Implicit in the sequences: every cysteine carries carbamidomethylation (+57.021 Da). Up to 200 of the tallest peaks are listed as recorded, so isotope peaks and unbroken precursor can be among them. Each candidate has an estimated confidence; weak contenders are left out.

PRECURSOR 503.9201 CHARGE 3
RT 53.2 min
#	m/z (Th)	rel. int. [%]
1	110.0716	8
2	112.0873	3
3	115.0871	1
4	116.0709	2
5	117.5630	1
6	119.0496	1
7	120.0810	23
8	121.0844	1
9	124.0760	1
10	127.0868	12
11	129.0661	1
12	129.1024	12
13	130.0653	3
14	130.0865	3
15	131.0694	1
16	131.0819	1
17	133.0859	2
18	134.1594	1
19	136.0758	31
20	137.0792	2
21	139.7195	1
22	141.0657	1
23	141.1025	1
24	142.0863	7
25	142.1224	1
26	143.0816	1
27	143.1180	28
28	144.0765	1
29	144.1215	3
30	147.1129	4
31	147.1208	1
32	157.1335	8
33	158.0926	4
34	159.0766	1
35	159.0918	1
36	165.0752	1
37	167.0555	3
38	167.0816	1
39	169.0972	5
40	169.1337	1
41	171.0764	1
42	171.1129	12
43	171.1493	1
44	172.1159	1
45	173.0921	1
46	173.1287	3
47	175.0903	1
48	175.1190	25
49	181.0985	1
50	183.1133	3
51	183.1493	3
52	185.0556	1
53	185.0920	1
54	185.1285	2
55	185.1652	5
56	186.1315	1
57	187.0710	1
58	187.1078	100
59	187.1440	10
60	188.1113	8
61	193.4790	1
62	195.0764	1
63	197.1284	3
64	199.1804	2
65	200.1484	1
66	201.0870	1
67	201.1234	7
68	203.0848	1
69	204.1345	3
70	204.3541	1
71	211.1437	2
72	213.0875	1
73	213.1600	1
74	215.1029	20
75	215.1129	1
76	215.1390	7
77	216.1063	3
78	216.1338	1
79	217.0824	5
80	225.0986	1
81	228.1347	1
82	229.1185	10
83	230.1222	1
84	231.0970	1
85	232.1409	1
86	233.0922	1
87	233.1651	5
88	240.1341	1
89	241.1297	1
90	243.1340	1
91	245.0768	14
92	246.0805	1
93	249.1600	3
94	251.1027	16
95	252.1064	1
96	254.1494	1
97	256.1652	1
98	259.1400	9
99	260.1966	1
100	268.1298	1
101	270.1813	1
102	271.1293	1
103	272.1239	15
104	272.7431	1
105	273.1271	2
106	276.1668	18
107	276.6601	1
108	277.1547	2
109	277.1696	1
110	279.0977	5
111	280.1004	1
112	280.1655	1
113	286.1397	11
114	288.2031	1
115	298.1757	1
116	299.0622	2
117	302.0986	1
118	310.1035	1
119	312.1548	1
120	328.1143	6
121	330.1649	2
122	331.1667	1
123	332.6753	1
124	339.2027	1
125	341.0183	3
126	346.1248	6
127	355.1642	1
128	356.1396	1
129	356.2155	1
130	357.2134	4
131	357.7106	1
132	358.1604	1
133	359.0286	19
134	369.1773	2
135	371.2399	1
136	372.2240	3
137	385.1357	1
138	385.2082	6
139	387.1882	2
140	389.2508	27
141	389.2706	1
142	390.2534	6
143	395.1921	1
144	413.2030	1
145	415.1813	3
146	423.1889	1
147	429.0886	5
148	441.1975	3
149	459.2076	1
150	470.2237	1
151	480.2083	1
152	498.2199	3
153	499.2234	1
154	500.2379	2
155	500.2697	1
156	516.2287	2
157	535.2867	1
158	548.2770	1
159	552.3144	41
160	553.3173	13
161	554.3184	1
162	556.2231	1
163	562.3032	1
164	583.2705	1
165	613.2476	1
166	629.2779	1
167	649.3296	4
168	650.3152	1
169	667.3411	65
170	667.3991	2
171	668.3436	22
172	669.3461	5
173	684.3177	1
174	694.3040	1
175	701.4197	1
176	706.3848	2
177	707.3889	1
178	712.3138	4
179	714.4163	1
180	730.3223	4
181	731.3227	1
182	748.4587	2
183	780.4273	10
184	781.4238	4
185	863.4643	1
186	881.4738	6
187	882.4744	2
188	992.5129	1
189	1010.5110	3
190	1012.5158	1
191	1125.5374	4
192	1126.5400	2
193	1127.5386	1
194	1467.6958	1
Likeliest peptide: DVGLDETIDYLTR - firm, 99%
Modifications: none
Formula: C65H104N16O25
Cleavages seen: 11 of 12
Protein: Penicillin-binding protein 1A (mrcA, B6EM36)
Residues: 545-557
Taxon: Aliivibrio salmonicida
Precursor neutral mass: 1508.738 Da
Fragment matches: 175.12 (y1), 276.17 (y2), 389.25 (y3), 552.31 (y4), 276.66 (y4 2+), 667.34 (y5), 780.43 (y6), 881.47 (y7), 1010.51 (y8), 1125.54 (y9), 215.10 (b2), 272.12 (b3), 385.21 (b4), 500.24 (b5), 629.28 (b6), 730.32 (b7), 158.09 (y1-NH3), 259.14 (y2-NH3), 371.24 (y3-H2O), 372.22 (y3-NH3), 535.29 (y4-NH3), 649.33 (y5-H2O), 650.32 (y5-NH3), 863.46 (y7-H2O), 992.51 (y8-H2O), 712.31 (b7-H2O), 187.11 (a2), 357.21 (a4), 143.12 (internal-GL-CO), 171.11 (internal-GL), 187.14 (internal-TI-CO), 197.13 (internal-TI-H2O), 201.12 (internal-LD-CO), 213.09 (internal-ET-H2O), 215.14 (internal-TI), 217.08 (internal-DE-CO), 229.12 (internal-LD), 231.10 (internal-ET), 245.08 (internal-DE), 249.16 (internal-YL-CO), 251.10 (internal-DY-CO), 270.18 (internal-VGL), 277.15 (internal-YL), 279.10 (internal-DY), 286.14 (internal-GLD), 312.15 (internal-TID-H2O), 328.11 (internal-DET-H2O), 330.16 (internal-TID), 346.12 (internal-DET), 358.16 (internal-LDE), 415.18 (internal-GLDE), 459.21 (internal-LDET), 112.09 (immonium R-NH3), 136.08 (immonium Y), 137.08 (immonium Y iso1), 144.12 (internal-GL-CO iso1), 172.12 (internal-GL iso1), 188.11 (a2 iso1), 216.11 (b2 iso1), 230.12 (internal-LD iso1), 246.08 (internal-DE iso1), 252.11 (internal-DY-CO iso1), 273.13 (b3 iso1), 277.17 (y2 iso1), 280.10 (internal-DY iso1), 331.17 (internal-TID iso1), 390.25 (y3 iso1), 553.32 (y4 iso1), 554.32 (y4 iso2), 668.34 (y5 iso1), 669.35 (y5 iso2), 731.32 (b7 iso1), 781.42 (y6 iso1), 882.47 (y7 iso1), 1126.54 (y9 iso1), 1127.54 (y9 iso2)

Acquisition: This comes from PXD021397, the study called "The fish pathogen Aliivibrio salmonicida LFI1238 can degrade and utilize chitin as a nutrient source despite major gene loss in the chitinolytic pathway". Material from Aliivibrio salmonicida LFI1238 was analysed. Sample details: strain: LFI1238; medium: minimal medium with 1% beta-chitin as sole carbon source; time: mid-exponential phase. The peptides come from proteins digested with trypsin. MS instrument: Q Exactive | fragmentation: HCD.